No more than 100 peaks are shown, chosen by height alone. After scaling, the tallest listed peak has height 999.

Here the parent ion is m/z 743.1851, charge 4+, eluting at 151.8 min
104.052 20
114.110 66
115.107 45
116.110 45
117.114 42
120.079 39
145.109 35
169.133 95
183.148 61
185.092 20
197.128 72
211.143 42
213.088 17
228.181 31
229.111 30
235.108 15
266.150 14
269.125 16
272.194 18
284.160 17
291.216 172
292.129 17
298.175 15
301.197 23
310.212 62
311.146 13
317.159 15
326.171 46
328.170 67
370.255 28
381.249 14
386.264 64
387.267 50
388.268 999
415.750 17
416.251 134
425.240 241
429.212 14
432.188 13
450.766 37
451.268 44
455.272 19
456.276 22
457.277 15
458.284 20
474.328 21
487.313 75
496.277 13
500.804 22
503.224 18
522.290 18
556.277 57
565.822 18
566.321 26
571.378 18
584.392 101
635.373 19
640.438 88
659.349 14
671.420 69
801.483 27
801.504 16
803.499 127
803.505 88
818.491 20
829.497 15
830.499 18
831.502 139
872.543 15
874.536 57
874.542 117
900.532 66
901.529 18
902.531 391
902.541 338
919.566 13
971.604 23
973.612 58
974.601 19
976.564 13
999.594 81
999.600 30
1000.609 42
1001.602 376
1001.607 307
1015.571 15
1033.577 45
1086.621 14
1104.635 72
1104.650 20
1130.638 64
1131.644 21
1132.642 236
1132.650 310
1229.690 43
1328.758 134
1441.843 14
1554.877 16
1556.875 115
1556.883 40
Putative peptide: (itraq4)-K(itraq4)GPPYAVMPVIDPIVAGTGFSPVPK(itraq4)
Confidence: 99%
Mods: an iTRAQ 4-plex tag on the N-terminus, an iTRAQ 4-plex tag on K1 and an iTRAQ 4-plex tag on K25 | Elemental formula: C132[13C]9H225N30[15N]3O34S | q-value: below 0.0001 | Protein match: Rusticyanin (rus, B7JAQ0) | Location: 124-148 | Precursor neutral mass: 2968.711 Da | Stretches of unproven order: K1-G2, P4-Y5, P13-A16, T18-G19, P22-V23
What each peak is: 104.052: immonium M | 114.110: reporter ion | 115.107: reporter ion | 116.110: reporter ion | 117.114: reporter ion | 120.079: immonium F | 145.109: intact tag | 169.133: PV-CO internal | 183.148: PI-CO internal | 185.092: SP internal | 197.128: PV internal | 211.143: PI internal | 213.088: DP internal | 235.108: YA internal | 266.150: SPV-H2O internal | 284.160: SPV internal | 291.216: y1 | 292.129: GFS internal | 310.212: PVI internal | 326.171: IDP internal | 328.170: VMP internal | 370.255: y2-H2O | 381.249: PIVA internal | 388.268: y2 | 416.251: b5^2 | 425.240: PVID internal | 429.212: PPYA internal | 474.328: b2 | 522.290: PVIDP internal | 571.378: b3 | 584.392: y4 | 635.373: PVIDPI internal | 671.420: y5 | 803.499: a5 | 818.491: y6 | 831.502: b5 | 874.536: a6 | 902.531: b6 | 973.612: a7 | 976.564: y8 | 1001.602: b7 | 1015.571: y9-H2O | 1033.577: y9 | 1086.621: y10-H2O | 1104.650: a8 | 1132.642: b8 | 1229.690: b9 | 1328.758: b10 | 1441.843: b11 | 1556.875: b12

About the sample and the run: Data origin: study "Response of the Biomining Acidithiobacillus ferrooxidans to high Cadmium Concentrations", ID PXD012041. In terms of species, the sample is from Acidithiobacillus ferrooxidans ATCC 53993. Recorded for this sample: strain: ATCC 53993; material: cells; itraq mix: control (114), adapted to 100 mM CdSO4 (115), 60 min shock in 75 mM CdSO4 (116). The digest was prepared with trypsin. MS used: TripleTOF 5600.